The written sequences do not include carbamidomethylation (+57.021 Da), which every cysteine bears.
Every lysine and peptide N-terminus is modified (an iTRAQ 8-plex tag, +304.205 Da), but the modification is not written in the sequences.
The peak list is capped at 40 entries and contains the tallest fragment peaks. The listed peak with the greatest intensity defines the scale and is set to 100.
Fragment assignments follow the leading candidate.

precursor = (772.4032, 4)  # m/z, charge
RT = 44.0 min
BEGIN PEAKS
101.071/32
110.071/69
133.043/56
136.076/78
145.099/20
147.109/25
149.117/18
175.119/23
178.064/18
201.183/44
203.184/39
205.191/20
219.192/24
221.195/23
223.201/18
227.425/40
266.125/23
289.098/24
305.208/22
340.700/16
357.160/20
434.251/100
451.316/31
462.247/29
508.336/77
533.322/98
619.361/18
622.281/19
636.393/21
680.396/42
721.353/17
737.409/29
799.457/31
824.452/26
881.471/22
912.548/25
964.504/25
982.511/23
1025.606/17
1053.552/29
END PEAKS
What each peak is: 451.316 is y1; 508.336 is y2; 636.393 is y3; 799.457 is y4; 912.548 is y5; 434.251 is b1; 533.322 is b2; 680.396 is b3; 737.409 is b4; 824.452 is b5; 881.471 is b6; 982.511 is b7; 1053.552 is b8; 619.361 is y3-NH3; 964.504 is b7-H2O; 266.125 is internal HQ; 289.098 is internal CQ; 357.160 is internal VCP; 462.247 is internal PVHQ; 101.071 is immonium Q; 110.071 is immonium H; 133.043 is immonium C(cam); 136.076 is immonium Y
Putative peptide: EVFGSGTACQVCPVHQILYQGK, 99%
Formula: C122[13C]14H216N36[15N]2O39S2
Precursor mass error: -3.3 ppm
Share of listed intensity explained: 70%
Protein: Branched-chain-amino-acid aminotransferase (BCAT2, A0A452DW49)
Protein positions: 335-356
Organism: Capra hircus
Measured neutral mass: 3085.584 Da

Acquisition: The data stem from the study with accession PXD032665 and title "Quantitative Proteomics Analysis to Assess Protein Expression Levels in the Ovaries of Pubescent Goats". The sample comes from Capra hircus. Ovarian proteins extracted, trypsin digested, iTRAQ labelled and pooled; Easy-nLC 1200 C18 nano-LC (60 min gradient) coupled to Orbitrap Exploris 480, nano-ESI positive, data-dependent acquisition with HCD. Sample details: strain: Anhui white goat; material: ovary; itraq mix: prepubertal and pubertal ovaries. The peptides come from proteins digested with trypsin.